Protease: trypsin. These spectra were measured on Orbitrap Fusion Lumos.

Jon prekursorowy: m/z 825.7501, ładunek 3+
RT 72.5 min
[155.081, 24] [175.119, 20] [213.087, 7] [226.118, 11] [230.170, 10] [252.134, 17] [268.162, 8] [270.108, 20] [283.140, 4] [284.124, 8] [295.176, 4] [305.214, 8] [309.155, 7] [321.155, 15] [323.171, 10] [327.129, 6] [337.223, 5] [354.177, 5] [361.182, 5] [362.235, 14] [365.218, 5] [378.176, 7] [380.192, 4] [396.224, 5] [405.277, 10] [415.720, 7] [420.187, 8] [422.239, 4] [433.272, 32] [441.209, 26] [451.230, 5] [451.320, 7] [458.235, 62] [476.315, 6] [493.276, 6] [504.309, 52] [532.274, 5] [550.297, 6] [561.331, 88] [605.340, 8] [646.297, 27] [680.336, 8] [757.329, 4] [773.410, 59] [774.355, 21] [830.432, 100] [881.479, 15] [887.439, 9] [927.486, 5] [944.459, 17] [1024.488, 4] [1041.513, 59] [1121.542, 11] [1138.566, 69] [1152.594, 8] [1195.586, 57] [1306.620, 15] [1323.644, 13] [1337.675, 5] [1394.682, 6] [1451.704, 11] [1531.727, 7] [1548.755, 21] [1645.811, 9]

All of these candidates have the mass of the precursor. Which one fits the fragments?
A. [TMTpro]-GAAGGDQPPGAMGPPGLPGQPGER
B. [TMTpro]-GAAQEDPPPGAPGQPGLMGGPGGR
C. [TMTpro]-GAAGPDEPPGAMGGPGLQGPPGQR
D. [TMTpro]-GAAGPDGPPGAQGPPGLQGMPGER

Option D. Matches (b and y ions) = 7 for A, 4 for B, 6 for C and 24 for D.

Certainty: confident, 99%
Annotated peaks:
y1 +R 175.119
y3 +GE 361.182
y4 +P 458.235
y6 +GM 646.297
y7 +Q 774.355
y8 +L 887.439
y9 +G 944.459
y10 +P 1041.513
y11 +P 1138.566
y12 +G 1195.586
y13 +Q 1323.644
y14 +A 1394.682
y15 +G 1451.704
y16 +P 1548.755
y17 +P 1645.811
b1 +[TMTpro]-G 362.235
b2 +A 433.272
b3 +A 504.309
b4 +G 561.331
b6 +PD 773.410
b7 +G 830.432
b8 +P 927.486
b11 +PGA 1152.594
b13 +QG 1337.675
y4-NH3 441.209
y7-NH3 757.329
y10-NH3 1024.488
y11-NH3 1121.542
y13-NH3 1306.620
y16-NH3 1531.727
a2 405.277
a3 476.315
internal-GP 155.081
internal-PD 213.087
internal-AGP 226.118
internal-GPP 252.134
internal-GPD 270.108
internal-QGP 283.140
internal-PGE 284.124
internal-GPPG 309.155
internal-PPGA 323.171
internal-GPDG 327.129
internal-PGAQ 354.177
internal-PPGL 365.218
internal-QGPP 380.192
internal-PGLQ 396.224
internal-PPGAQ 451.230
internal-PPGLQ 493.276
internal-PPGLQG 550.297
whole tag 305.214